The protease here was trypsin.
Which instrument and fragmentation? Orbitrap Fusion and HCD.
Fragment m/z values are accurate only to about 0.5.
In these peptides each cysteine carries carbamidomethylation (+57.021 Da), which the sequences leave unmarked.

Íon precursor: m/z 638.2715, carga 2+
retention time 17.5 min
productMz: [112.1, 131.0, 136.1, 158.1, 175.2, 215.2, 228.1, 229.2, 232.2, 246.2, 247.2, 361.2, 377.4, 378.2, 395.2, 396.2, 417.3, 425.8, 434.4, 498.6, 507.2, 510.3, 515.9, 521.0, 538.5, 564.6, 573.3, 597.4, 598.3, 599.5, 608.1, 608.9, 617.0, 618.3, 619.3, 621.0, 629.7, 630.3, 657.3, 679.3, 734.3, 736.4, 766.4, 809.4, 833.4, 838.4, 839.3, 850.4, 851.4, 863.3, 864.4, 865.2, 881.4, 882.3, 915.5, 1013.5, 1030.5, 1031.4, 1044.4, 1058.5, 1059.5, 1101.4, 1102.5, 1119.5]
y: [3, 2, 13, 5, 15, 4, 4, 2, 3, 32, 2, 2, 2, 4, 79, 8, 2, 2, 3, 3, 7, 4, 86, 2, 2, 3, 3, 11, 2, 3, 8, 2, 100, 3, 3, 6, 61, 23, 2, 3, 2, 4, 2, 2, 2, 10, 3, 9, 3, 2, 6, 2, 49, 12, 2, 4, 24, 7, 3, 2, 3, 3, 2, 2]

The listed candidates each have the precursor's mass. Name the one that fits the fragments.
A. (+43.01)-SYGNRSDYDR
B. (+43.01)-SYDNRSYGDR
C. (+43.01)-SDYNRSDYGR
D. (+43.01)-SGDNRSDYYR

Candidate C: (+43.01)-SDYNRSDYGR. Totals of matched b and y ions: 5 for A, 10 for B, 17 for C and 5 for D.

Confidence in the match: strong, 85%
Marked peaks:
* 136.1 = Imm-Y
* 158.1 = y1-NH3
* 175.2 = y1
* 215.2 = y2-NH3
* 228.1 = b2-H2O
* 232.2 = y2
* 246.2 = b2
* 378.2 = y3-NH3
* 395.2 = y3
* 396.2 = y3 M+1
* 434.4 = y7++
* 510.3 = y4
* 515.9 = y8++
* 573.3 = y9++
* 597.4 = y5
* 598.3 = y5 M+1
* 629.7 = prec-H2O++
* 679.3 = b5
* 736.4 = y6-NH3
* 766.4 = b6
* 850.4 = y7-NH3
* 851.4 = y7-NH3 M+1
* 864.4 = b7-NH3
* 865.2 = b7-NH3 M+1
* 881.4 = b7
* 882.3 = b7 M+1
* 1013.5 = y8-NH3
* 1030.5 = y8
* 1031.4 = y8 M+1
* 1044.4 = b8
* 1101.4 = b9
* 1102.5 = b9 M+1